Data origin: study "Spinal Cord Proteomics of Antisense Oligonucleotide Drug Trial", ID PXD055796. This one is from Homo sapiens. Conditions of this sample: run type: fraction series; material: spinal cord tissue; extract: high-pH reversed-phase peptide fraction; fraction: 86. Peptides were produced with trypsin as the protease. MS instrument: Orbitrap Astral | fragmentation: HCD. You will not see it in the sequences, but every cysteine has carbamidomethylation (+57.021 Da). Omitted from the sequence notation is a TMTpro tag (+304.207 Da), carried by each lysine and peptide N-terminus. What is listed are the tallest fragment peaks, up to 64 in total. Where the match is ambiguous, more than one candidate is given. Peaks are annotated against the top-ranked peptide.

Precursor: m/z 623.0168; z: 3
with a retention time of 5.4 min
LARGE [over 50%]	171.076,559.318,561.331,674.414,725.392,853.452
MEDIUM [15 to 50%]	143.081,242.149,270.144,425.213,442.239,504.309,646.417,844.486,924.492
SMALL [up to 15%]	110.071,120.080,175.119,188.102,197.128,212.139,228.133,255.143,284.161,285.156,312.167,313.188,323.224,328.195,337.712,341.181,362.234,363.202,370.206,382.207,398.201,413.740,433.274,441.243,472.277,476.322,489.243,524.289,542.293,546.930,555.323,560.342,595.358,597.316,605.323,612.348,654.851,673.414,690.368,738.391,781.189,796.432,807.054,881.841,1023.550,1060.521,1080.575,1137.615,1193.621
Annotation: 175.119 is y1 | 442.239 is y4 | 555.323 is y5 | 612.348 is y6 | 725.392 is y7 | 363.202 is y7 2+ | 796.432 is y8 | 853.452 is y9 | 924.492 is y10 | 1023.550 is y11 | 1080.575 is y12 | 1193.621 is y13 | 597.316 is y13 2+ | 362.234 is b1 | 433.274 is b2 | 504.309 is b3 | 561.331 is b4 | 674.414 is b5 | 844.486 is b7 | 255.143 is y2-NH3 | 312.167 is y3-NH3 | 425.213 is y4-NH3 | 476.322 is a3 | 646.417 is a5 | 143.081 is internal AA | 171.076 is internal P[Oxidation]G | 228.133 is internal GVA | 242.149 is internal AGL | 270.144 is internal P[Oxidation]GV | 284.161 is internal GLP[Oxidation] | 285.156 is internal GVAG | 313.188 is internal AAGL | 341.181 is internal GLP[Oxidation]G | 398.201 is internal P[Oxidation]GVAG
Possible sequences:
1) GAAGLP[Oxidation]GVAGAP[Oxidation]GLP[Oxidation]GPR [75%]
Precursor neutral mass: 1866.029 Da